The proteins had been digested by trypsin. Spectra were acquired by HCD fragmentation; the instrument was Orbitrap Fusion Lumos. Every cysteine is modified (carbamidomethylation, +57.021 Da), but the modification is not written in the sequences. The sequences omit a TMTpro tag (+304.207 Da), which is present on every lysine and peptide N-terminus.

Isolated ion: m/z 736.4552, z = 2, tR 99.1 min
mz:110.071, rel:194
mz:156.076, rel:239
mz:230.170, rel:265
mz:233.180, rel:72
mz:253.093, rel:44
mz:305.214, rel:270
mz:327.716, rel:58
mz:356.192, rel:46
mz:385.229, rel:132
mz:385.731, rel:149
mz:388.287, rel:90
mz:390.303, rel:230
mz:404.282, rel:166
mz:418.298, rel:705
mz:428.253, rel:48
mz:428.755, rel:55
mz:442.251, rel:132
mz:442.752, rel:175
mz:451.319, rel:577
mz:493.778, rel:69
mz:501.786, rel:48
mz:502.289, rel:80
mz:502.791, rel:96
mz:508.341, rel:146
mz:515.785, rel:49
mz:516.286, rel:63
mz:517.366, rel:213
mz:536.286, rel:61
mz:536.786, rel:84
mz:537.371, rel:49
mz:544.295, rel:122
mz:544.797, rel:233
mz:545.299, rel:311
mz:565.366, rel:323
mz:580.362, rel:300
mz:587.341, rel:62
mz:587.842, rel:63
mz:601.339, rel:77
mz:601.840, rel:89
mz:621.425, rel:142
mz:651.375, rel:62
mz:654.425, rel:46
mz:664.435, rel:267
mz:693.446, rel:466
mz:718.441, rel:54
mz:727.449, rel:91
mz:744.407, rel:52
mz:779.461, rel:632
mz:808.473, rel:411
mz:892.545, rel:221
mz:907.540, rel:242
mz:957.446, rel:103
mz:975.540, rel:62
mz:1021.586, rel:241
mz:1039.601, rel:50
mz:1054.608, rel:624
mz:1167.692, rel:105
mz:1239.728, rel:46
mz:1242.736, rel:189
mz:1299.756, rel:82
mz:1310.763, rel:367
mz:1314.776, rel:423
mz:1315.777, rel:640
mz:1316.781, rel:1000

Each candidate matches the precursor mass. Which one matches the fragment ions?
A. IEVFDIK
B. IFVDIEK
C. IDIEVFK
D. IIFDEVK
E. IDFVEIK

Answer B: IFVDIEK. Ion types: b and y; matched: 4 for A, 12 for B, 4 for C, 4 for D and 6 for E.

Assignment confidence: 0.99
Fragment assignments: 418.30 -> b(1), 779.46 -> b(4), 1054.61 -> y(6), 451.32 -> y(1), 693.45 -> y(3), 808.47 -> y(4), 565.37 -> b(2), 580.36 -> y(2), 305.21 -> whole tag, 664.44 -> b(3), 907.54 -> y(5), 1021.59 -> b(6), 390.30 -> a(1), 892.55 -> b(5), 727.45 -> parent-H2O^2+, 537.37 -> a(2)